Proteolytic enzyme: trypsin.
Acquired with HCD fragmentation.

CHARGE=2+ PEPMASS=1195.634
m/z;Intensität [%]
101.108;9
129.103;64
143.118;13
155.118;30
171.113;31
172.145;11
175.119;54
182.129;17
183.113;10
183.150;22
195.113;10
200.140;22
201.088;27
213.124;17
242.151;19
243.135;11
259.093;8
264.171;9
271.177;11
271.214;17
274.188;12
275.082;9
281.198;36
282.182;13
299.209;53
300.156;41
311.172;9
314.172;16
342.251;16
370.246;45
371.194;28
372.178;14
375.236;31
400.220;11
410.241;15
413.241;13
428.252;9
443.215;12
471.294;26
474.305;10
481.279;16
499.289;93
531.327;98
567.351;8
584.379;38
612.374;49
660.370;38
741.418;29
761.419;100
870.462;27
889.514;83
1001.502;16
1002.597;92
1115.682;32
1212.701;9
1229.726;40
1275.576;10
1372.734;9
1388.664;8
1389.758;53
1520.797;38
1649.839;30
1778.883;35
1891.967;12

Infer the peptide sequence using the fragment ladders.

The 2+ precursor at m/z 1195.634 corresponds to a neutral mass of 2389.253 Da.

Start at 19.018 (water plus a proton) and follow the y series from the C-terminus:
y1 175.119: +156.101 = R
y2 274.188: +99.069 = V
y3 375.236: +101.048 = T
y4 474.305: +99.069 = V
y5 531.327: +57.022 = G
y6 660.370: +129.043 = E
y7 761.419: +101.049 = T
y8 889.514: +128.095 = K
y9 1002.597: +113.083 = L/I
y10 1115.682: +113.085 = L/I
y11 1229.726: +114.044 = N
y12 1389.758: +160.032 = C(+57.02)
y13 1520.797: +131.039 = M
y14 1649.839: +129.042 = E
y15 1778.883: +129.044 = E
y16 1891.967: +113.084 = L/I
How far from the last y ion to MH+? 498.29 = residues not identified by this step

b ions: N-terminus first, starting mass one proton (1.007):
b2 200.140: +199.133 = a gap consistent with A + K
b3 299.209: +99.069 = V
b4 370.246: +71.037 = A
b5 499.289: +129.043 = E
b6 612.374: +113.085 = L/I
b7 741.418: +129.044 = E
b8 870.462: +129.044 = E
b9 1001.502: +131.040 = M
b11 1275.576: +274.074 = a gap consistent with C(+57.02) + N
b12 1388.664: +113.088 = L/I

The steps fix <gap 199.133>VAELEEMC[Carbamidomethyl]NLLKTEGVTVR, where a mass stands for residues that they leave open. Leu and Ile weigh the same, so both are written L.

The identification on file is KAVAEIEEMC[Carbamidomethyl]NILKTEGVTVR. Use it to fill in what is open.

- KA: calculated 199.132, observed 199.133
Calculated mass 2389.235 Da; observed 2389.253 Da.

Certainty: high, 99%
Peak assignments:
101.108,a1
143.118,internal AV-28
171.113,internal AV
172.145,a2
175.119,y1
182.129,b2-18
183.113,b2-17
200.140,b2
201.088,internal AE
242.151,internal AVA
243.135,internal EI
259.093,internal EE
271.214,a3
274.188,y2
275.082,internal C[Carbamidomethyl]N
281.198,b3-18
282.182,b3-17
299.209,b3
300.156,internal VAE
314.172,internal AEI
342.251,a4
370.246,b4
371.194,internal AVAE
372.178,internal EIE
375.236,y3
413.241,internal VAEI
443.215,internal AEIE
471.294,a5
474.305,y4
481.279,b5-18
499.289,b5
531.327,y5
584.379,a6
612.374,b6
660.370,y6
741.418,b7
761.419,y7
870.462,b8
889.514,y8
1001.502,b9
1002.597,y9
1115.682,y10
1212.701,y11-17
1229.726,y11
1275.576,b11
1372.734,y12-17
1388.664,b12
1389.758,y12
1520.797,y13
1649.839,y14
1778.883,y15
1891.967,y16